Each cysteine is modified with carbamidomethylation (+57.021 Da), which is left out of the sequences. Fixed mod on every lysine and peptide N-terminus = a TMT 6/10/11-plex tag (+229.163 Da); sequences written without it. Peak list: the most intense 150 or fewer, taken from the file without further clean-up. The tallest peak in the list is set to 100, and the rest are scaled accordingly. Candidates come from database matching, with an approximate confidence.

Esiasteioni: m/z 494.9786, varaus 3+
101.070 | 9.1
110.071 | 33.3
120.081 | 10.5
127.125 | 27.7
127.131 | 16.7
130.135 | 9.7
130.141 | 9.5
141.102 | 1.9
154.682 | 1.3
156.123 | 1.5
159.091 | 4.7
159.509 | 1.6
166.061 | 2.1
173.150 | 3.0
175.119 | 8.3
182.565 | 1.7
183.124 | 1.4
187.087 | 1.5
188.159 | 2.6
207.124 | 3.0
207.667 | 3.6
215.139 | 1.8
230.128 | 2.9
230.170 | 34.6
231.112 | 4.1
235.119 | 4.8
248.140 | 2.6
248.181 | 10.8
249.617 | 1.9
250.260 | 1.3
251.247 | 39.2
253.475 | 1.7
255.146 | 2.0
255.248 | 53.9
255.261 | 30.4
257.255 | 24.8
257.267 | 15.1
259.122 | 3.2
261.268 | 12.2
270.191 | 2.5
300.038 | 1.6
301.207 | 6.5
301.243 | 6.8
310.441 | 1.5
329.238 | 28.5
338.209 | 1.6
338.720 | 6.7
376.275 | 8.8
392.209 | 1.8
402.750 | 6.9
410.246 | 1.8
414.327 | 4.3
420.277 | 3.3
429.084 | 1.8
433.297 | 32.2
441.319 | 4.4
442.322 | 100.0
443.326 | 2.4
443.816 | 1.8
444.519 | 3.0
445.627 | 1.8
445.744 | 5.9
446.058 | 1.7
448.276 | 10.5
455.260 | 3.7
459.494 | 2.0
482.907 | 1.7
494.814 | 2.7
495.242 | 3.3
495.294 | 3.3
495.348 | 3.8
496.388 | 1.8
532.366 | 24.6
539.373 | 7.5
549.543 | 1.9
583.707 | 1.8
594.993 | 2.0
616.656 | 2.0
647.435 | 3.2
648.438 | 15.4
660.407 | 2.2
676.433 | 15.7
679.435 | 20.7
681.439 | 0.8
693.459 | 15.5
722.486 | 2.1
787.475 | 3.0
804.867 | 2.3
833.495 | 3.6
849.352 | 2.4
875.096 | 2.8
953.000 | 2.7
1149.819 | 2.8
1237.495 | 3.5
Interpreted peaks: y1 +K = 376.275; y2 +G = 433.297; y3 +V = 532.366; y4 +F = 679.435; b1 +V = 329.238; b2 +I = 442.322; b3 +P = 539.373; b4 +H = 676.433; b4++ = 338.720; b5++ +Q = 402.750; a1 = 301.243; a2 = 414.327; a4 = 648.438; int PH-CO = 207.124; int PH = 235.119; imm. Q = 101.070; imm. H = 110.071; imm. F = 120.081; cleaved tag = 230.170; reporter ion = 127.125; reporter ion = 127.131; reporter ion = 130.135; reporter ion = 130.141; b2 13C = 443.326
Candidates, best first:
1. VIPHQFVGK (confidence 99%)
Formula: C65[13C]8H117N15[15N]2O15
Matched intensity: 54%
Backbone bonds with an ion: 8 of 8
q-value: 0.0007
Species: Cyprinodon variegatus
Measured neutral mass: 1481.914 Da
Specificity: one end was not made by the enzyme
Order taken from the database: none

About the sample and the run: Source species: Cyprinodon variegatus. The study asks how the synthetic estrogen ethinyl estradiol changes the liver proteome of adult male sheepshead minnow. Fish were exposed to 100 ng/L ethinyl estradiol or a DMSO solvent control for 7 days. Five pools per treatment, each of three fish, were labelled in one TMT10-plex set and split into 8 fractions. Sample details: run type: fraction series; material: liver; sex: male; TMT mix: 5 ethinyl estradiol 100 ng/L pools and 5 solvent control (DMSO) pools; time: 7 days exposure. Enzyme used for proteolysis: trypsin. Acquisition was done on LTQ Orbitrap Elite.